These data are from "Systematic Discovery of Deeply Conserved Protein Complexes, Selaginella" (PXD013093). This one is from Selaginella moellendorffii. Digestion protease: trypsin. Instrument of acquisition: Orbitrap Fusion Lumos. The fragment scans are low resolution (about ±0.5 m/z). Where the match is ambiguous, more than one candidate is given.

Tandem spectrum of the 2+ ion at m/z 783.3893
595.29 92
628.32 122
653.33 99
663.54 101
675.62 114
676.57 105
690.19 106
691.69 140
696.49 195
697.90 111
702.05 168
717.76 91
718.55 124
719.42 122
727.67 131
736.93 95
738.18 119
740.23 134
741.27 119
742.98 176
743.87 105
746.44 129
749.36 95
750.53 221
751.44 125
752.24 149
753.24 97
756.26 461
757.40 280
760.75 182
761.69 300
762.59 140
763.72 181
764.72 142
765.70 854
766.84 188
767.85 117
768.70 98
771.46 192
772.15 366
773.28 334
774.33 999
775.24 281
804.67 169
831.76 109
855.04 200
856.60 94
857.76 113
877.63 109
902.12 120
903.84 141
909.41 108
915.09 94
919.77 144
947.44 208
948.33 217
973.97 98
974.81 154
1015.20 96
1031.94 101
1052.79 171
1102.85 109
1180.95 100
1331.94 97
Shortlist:
#1 SM(ox)TQQAVEMANLVK 98%
Mods: oxidation on M2; Theoretical neutral mass: 1564.7589 Da; Mass error: +3.3 ppm; Backbone bonds with an ion: 0 of 13
Fragment ions: p-H2O^2+ = 774.33